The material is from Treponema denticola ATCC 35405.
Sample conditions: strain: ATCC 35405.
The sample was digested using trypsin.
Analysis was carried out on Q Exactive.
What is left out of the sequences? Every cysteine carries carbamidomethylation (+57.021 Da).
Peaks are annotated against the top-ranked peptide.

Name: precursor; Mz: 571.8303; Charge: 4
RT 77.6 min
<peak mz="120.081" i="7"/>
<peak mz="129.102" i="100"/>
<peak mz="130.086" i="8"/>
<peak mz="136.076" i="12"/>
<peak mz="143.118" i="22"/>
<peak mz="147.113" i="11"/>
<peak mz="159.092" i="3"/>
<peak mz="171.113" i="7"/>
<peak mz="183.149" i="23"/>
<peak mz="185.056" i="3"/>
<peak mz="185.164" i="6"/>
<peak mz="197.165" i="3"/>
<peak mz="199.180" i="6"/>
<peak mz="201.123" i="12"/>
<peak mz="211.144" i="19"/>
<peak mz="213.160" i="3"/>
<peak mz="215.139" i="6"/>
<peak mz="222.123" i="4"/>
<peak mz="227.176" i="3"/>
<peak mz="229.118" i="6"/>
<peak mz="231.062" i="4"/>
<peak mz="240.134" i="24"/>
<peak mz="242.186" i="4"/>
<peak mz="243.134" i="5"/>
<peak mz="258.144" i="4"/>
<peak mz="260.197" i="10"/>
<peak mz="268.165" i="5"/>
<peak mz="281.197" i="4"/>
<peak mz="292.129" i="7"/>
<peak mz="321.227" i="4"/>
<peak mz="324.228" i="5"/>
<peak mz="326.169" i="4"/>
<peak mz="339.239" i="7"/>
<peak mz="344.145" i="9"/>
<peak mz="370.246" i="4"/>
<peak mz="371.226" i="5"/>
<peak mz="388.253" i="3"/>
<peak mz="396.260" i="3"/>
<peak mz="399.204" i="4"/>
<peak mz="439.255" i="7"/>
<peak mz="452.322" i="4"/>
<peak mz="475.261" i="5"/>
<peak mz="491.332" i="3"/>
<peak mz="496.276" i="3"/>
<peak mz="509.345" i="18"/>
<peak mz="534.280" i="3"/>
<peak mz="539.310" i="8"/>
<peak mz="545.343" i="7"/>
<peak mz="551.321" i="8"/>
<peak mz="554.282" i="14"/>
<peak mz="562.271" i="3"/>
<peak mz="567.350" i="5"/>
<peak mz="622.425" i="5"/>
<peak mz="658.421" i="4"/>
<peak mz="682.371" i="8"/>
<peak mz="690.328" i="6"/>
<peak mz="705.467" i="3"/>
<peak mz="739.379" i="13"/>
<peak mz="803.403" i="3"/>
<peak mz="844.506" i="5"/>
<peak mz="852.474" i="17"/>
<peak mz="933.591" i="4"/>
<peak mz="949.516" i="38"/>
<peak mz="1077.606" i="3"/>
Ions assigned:
- y1 +K, 147.113
- y2 +L, 260.197
- y3 +Q, 388.253
- y4 +Y, 551.321
- y6 +GM, 739.379
- y8 +PL, 949.516
- y8^2+, 475.261
- y9 +K, 1077.606
- y9^2+, 539.310
- b2 +GL, 171.113
- b4 +KP, 396.260
- b5 +L, 509.345
- b6 +I, 622.425
- b8 +DD, 852.474
- y1-H2O, 129.102
- y1-NH3, 130.086
- y2-H2O, 242.186
- y3-H2O, 370.246
- y3-NH3, 371.226
- b3-H2O, 281.197
- b5-H2O, 491.332
- a2, 143.118
- PLG internal, 268.165
- PLI internal, 324.228
- LKP internal, 339.239
- IDD internal, 344.145
- PLGM internal, 399.204
- PLID internal, 439.255
- LKPL internal, 452.322
- PLIDD internal, 554.282
- PLGMY internal, 562.271
- PLGMYQ internal, 690.328
- Imm-Y, 136.076
Proposed sequence: GLKPLIDDIIEKPLGMYQLK 99%
Mods: none
Molecular formula: C106H178N24O29S
Theoretical neutral mass: 2283.2912 Da
Mass error: +0.4 ppm
Matched intensity: 65%
Bonds covered: 12 of 19
Source protein: VWFA domain-containing protein (TDE_2296, Q73KC2)
Measured neutral mass: 2283.292 Da
Residues whose order the peaks leave open: G1-L2, K3-P4, I9-E11, P13-L14, G15-M16